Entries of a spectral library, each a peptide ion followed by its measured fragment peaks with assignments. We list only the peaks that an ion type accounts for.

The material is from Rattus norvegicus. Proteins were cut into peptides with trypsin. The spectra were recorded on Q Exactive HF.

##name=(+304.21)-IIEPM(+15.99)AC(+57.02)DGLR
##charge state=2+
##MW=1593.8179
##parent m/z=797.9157
1594.825  961 "parent"
1250.608  63 "b8"
1186.609  205 "b8-CH4SO"
1177.534  142 "y10"
1113.536  567 "y10-CH4SO"
1000.452  188 "y9-CH4SO"
935.407  173 "y8"
871.409  722 "y8-CH4SO"
691.319  108 "y6"
660.425  616 "b3"
632.430  91 "a3"
531.382  286 "b2"
503.388  132 "a2"
418.298  641 "b1"
390.304  290 "a1"
345.224  999 "y3"
305.214  331 "intact tag"
175.119  310 "y1"
158.092  67 "y1-NH3"
Certainty: secure

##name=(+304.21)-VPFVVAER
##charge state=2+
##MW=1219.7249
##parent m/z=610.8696
1220.732  999 "parent"
846.540  48 "b5"
817.457  619 "y7"
800.431  83 "y7-NH3"
747.472  198 "b4"
648.404  162 "b3"
404.283  375 "b1"
376.288  161 "a1"
305.214  274 "intact tag"
175.119  332 "y1"
158.092  55 "y1-NH3"
120.081  132 "immonium F"
Certainty: secure

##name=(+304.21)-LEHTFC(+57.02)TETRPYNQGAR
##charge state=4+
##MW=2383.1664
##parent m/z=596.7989
1966.883  166 "y16"
1948.870  155 "y16-H2O"
1837.838  199 "y15"
1819.826  221 "y15-H2O"
1700.780  753 "y14"
1682.767  129 "y14-H2O"
1599.733  999 "y13"
1581.710  59 "y13-H2O"
1452.665  755 "y12"
1435.641  94 "y12-NH3"
1304.626  35 "b8-H2O"
1292.635  287 "y11"
1275.608  55 "y11-NH3"
1174.560  46 "y10-NH3"
1062.544  359 "y9"
1045.518  70 "y9-NH3"
944.470  56 "y8-NH3"
914.505  39 "b5-H2O"
805.395  423 "y7"
788.368  35 "y7-NH3"
785.447  173 "b4"
767.437  181 "b4-H2O"
757.453  50 "a4"
708.343  33 "y6"
684.400  368 "b3"
656.405  75 "a3"
547.341  640 "b2"
545.279  41 "y5"
519.346  59 "a2"
418.298  150 "b1"
390.304  35 "a1"
305.214  39 "intact tag"
267.109  42 "int. EH"
239.114  35 "int. HT"
175.119  128 "y1"
158.092  45 "y1-NH3"
120.081  139 "immonium F"
112.087  31 "immonium R-NH3"
110.071  812 "immonium H"
Certainty: secure

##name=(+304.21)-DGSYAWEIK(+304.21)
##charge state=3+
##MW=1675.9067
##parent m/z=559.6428
1113.518  66 "b7"
1085.523  12 "a7"
984.474  22 "b6"
956.473  51 "a6"
879.526  54 "y4"
862.498  16 "y4-NH3"
798.395  980 "b5"
780.387  18 "b5-H2O"
770.400  138 "a5"
727.358  679 "b4"
709.347  75 "b4-H2O"
699.363  196 "a4"
693.446  269 "y3"
675.436  98 "y3-H2O"
564.404  549 "y2"
564.295  383 "b3"
546.284  114 "b3-H2O"
536.300  55 "a3"
477.263  36 "b2"
451.320  784 "y1"
420.241  73 "b1"
316.129  57 "int. WE"
305.214  64 "intact tag"
288.134  24 "int. WE-CO"
258.124  55 "int. AW"
230.129  31 "int. AW-CO"
159.092  999 "immonium W"
136.076  293 "immonium Y"
Certainty: secure